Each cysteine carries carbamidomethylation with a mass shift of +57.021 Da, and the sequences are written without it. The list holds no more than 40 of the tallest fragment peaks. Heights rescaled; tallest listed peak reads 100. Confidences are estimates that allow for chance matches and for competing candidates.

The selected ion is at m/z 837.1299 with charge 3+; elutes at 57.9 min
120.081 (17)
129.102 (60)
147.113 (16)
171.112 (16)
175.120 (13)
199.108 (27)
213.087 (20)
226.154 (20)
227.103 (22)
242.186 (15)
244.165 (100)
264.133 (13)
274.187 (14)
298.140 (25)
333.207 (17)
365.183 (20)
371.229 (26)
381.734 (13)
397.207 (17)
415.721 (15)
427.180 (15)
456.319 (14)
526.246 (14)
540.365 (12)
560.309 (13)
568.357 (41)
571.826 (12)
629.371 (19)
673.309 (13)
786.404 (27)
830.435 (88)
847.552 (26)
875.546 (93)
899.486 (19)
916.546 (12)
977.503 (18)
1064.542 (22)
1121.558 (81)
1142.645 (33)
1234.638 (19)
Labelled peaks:
* 175.12 = y(1)+
* 274.19 = y(2)+
* 830.44 = y(7)+
* 415.72 = y(7)++
* 977.50 = y(8)+
* 1064.54 = y(9)+
* 1121.56 = y(10)+
* 1234.64 = y(11)+
* 568.36 = b(5)+
* 333.21 = b(6)++
* 381.73 = b(7)++
* 875.55 = b(8)+
* 629.37 = b(12)-H2O++
* 540.37 = a(5)+
* 847.55 = a(8)+
* 171.11 = internal IG
* 199.11 = internal PT
* 120.08 = imm. F
Suggested sequence: ARLNLPPLPTTTIGSFPQTTEVR
ID confidence: 0.99
Modifications: none | Elemental formula: C112H185N31O34 | Monoisotopic mass: 2508.3700 Da | Mass error: -0.9 ppm | Matched intensity: 51% | Backbone bonds with an ion: 11 of 22 | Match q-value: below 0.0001 | Protein's organism: Caulobacter vibrioides | Order taken from the database: A1-L5, P9-T12, P17-E21

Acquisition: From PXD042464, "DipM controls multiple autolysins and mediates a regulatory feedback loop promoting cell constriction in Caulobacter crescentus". The biological material was derived from Caulobacter vibrioides. Conditions of this sample: strain: NA1000 derivative; material: cells; extract: anti-FLAG co-immunoprecipitation after formaldehyde crosslinking. The protein sample was treated with trypsin for digestion. For these measurements the instrument was Q Exactive Plus and fragmentation was done by HCD.